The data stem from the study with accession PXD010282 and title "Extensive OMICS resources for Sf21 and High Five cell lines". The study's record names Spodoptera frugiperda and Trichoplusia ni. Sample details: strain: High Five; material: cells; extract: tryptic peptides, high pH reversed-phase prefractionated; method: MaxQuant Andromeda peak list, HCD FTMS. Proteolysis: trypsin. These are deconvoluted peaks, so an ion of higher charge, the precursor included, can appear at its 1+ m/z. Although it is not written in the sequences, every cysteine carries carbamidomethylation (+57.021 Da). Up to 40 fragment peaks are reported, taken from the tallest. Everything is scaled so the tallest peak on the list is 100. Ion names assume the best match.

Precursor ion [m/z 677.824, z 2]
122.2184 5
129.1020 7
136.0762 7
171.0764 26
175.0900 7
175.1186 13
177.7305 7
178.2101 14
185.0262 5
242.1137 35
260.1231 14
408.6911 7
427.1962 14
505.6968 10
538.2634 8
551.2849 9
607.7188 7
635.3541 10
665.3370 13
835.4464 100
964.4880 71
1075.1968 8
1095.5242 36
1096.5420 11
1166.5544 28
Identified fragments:
175.1186 → y(1)
551.2849 → y(4)
665.3370 → y(5)
835.4464 → y(7)
964.4880 → y(8)
1095.5242 → y(9)
1166.5544 → y(10)
260.1231 → b(3)
171.0764 → b(2)-H2O
242.1137 → b(3)-H2O
Proposed peptide: TSAMEGLNTFQR [near certain]